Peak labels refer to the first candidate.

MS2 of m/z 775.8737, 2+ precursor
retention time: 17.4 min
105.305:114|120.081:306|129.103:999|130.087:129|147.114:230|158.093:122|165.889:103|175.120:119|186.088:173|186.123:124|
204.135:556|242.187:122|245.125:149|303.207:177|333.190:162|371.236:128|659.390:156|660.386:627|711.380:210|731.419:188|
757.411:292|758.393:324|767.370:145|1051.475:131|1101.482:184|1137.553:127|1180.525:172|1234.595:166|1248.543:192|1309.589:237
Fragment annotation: 147.114 -> y1, 204.135 -> y2, 303.207 -> y3, 1051.475 -> y9, 1180.525 -> y10, 1309.589 -> y11, 242.187 -> b2, 371.236 -> b3, 1101.482 -> b9, 1248.543 -> b10, 129.103 -> y1-H2O, 130.087 -> y1-NH3, 767.370 -> parent-NH3++, 120.081 -> Imm-F
Possible peptides:
- KIEEDQDQDFVGK | 0.99
Modifications: none
Monoisotopic mass: 1549.7260 Da
Precursor error: +4.4 ppm
Cleavages seen: 7 of 12
Protein: ABC1 family protein YPL109C, mitochondrial (YPL109C, Q02981)
Protein positions: 449-461
Order taken from the database: K1-I2, D5-D9

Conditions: The sample originates from Saccharomyces cerevisiae. The sample: material: mitochondria; genotype: fmp40 deletion; method: Orbitrap Exploris 480, DDA positive mode. The enzyme used for digestion was trypsin. For these spectra the fragmentation method was HCD.